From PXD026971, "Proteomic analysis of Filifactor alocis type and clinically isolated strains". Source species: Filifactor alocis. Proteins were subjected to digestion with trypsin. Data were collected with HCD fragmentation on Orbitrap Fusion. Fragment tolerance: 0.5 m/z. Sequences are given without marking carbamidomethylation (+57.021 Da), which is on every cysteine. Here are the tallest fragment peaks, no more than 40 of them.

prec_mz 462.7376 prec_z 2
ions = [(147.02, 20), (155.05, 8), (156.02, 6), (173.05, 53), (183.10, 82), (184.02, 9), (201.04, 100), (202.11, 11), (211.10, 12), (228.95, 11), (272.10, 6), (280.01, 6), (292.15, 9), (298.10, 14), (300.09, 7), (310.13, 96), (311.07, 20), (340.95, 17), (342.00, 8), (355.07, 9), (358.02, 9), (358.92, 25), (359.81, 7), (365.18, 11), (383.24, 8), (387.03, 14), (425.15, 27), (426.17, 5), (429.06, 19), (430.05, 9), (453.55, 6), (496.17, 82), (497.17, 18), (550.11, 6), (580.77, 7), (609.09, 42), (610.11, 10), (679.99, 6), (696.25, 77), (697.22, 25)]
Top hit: EVSLADYK (confidence 95%)
Mods: none
Monoisotopic mass: 923.4600 Da
Precursor error: +0.7 ppm
Explained intensity: 63%
Backbone bonds with an ion: 6 of 7
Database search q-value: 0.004
Protein: Antioxidant, AhpC/TSA family (HMPREF0389_00768, D6GPZ4)
Measured neutral mass: 923.461 Da
Interpreted peaks:
147.02 → y1
201.04 → a2
211.10 → b2-H2O
228.95 → b2
292.15 → y2-H2O
298.10 → b3-H2O
310.13 → y2
425.15 → y3
426.17 → y3 isotope
429.06 → b4
453.55 → precursor-H2O²⁺
496.17 → y4
497.17 → y4 isotope
609.09 → y5
610.11 → y5 isotope
696.25 → y6
697.22 → y6 isotope